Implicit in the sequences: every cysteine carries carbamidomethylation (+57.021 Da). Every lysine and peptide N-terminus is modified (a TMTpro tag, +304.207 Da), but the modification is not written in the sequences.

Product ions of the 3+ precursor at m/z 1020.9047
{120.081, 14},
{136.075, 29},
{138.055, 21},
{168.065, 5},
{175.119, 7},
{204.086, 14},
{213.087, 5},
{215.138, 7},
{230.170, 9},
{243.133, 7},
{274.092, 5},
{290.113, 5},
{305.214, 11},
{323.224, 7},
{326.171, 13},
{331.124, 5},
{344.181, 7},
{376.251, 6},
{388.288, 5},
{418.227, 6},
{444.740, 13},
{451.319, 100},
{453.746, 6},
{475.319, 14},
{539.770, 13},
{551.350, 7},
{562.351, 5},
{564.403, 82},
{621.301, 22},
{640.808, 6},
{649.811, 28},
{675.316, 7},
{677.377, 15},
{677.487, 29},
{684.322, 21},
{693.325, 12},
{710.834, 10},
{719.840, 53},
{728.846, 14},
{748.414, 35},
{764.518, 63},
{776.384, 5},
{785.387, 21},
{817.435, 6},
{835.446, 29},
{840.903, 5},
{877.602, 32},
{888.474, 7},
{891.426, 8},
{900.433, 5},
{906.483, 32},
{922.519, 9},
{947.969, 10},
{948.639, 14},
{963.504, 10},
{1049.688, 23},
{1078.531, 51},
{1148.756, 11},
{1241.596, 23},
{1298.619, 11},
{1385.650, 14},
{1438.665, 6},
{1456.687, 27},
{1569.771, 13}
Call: AVSDASAGDYGSAIETLVTAISLIK
Confidence in the match: 0.99
Runners-up: none
Chemical formula: C123[13C]14H228N28[15N]4O45
Theoretical neutral mass: 3059.6887 Da
Error: +1.2 ppm
Bond coverage: 22 of 24
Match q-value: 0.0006
Neutral mass: 3059.692 Da
Order taken from the database: E15-L17
Identified fragments:
451.319: y(1)
564.403: y(2)
677.487: y(3)
764.518: y(4)
877.602: y(5)
948.639: y(6)
1049.688: y(7)
1148.756: y(8)
376.251: b(1)
475.319: b(2)
562.351: b(3)
677.377: b(4)
748.414: b(5)
835.446: b(6)
906.483: b(7)
963.504: b(8)
1078.531: b(9)
1241.596: b(10)
1298.619: b(11)
1385.650: b(12)
1456.687: b(13)
1569.771: b(14)
817.435: b(6)-H2O
888.474: b(7)-H2O
1438.665: b(13)-H2O
215.138: int(TL)
243.133: int(IE)
326.171: int(IET-H2O)
331.124: int(SAGD)
344.181: int(IET)
136.075: imm(Y)
305.214: intact tag

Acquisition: Biological source: Homo sapiens. Proteins were subjected to digestion with trypsin. The mass spectrometer used was Orbitrap Exploris 480, with HCD as the fragmentation method.